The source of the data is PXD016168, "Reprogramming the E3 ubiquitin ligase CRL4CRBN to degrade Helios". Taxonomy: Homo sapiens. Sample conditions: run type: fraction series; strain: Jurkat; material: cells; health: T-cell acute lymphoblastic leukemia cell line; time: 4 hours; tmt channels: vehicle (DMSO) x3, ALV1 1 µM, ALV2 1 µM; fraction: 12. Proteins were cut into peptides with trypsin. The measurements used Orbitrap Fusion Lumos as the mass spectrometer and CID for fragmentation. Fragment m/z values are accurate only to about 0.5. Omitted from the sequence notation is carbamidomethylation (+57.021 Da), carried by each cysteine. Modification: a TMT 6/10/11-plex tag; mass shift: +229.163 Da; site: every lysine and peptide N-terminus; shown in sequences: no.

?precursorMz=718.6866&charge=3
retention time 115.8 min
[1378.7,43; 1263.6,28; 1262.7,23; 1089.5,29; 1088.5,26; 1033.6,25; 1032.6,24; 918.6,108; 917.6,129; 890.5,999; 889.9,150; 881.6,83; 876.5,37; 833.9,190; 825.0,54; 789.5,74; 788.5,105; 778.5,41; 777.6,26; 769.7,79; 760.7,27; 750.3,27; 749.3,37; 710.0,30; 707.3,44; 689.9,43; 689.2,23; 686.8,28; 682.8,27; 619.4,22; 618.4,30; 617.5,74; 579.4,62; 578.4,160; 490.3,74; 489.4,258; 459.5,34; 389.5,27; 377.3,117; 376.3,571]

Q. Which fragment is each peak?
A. 376.3 (y1), 489.4 (y2), 578.4 (b3), 889.9 (b13++), 917.6 (b6), 377.3 (y1 M+1), 788.5 (b5), 490.3 (y2 M+1), 617.5 (y3), 579.4 (b3 M+1), 618.4 (y3 M+1), 389.5 (y4++), 777.6 (y4), 1032.6 (b7), 1262.7 (b9)

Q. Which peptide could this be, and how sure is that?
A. SFNPLEDDDDCQIK
Posterior probability: 99%

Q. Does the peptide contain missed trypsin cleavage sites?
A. Count: 0.

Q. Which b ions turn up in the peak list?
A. b3, b5, b6, b7, b9 and b13.

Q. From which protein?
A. Inositol 1,4,5-triphosphate receptor associated 2 (IRAG2, Q12912), residues 345 to 358.